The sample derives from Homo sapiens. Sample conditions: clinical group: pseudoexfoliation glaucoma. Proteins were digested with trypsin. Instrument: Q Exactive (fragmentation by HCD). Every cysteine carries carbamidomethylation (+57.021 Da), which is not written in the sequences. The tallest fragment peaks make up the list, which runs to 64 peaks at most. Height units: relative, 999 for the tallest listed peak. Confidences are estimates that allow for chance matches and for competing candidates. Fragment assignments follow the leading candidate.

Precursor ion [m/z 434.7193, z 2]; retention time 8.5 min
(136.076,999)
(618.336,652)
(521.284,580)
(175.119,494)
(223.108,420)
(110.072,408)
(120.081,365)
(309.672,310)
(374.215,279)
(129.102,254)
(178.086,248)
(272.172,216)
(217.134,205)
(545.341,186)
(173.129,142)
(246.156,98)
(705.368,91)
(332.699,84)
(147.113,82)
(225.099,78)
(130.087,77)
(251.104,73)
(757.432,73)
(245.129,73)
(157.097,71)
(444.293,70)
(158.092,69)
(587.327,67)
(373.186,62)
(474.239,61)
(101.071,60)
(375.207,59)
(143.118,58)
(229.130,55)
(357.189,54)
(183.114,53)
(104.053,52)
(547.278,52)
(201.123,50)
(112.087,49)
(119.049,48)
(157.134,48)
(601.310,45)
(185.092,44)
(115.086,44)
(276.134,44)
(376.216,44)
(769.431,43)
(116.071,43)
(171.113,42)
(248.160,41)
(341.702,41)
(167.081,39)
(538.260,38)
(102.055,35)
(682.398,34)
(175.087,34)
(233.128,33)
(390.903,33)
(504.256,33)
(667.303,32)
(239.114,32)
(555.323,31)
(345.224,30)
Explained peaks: y(1) (175.119), y(2) (246.156), y(3) (374.215), y(4) (521.284), y(5) (618.336), y(5) 2+ (309.672), y(6) (705.368), b(2) (251.104), y(1)-NH3 (158.092), y(2)-NH3 (229.130), y(3)-NH3 (357.189), y(4)-NH3 (504.256), y(5)-NH3 (601.310), a(2) (223.108), int SP-CO (157.097), int SP-H2O (167.081), int SP (185.092), int PF-CO (217.134), int PF (245.129), int FQ (276.134), int PFQ (373.186), Imm-Q (101.071), Imm-R-NH3 (112.087), Imm-F (120.081), Imm-Y (136.076)
Best candidate: YSPFQAR
Confidence: 99%
Modifications: none | Elemental formula: C40H57N11O11 | Share of listed intensity explained: 63% | Protein: ADAMTS-like protein 5 (ADAMTSL5, Q6ZMM2) | Position in protein: 315-321 | Organism: Homo sapiens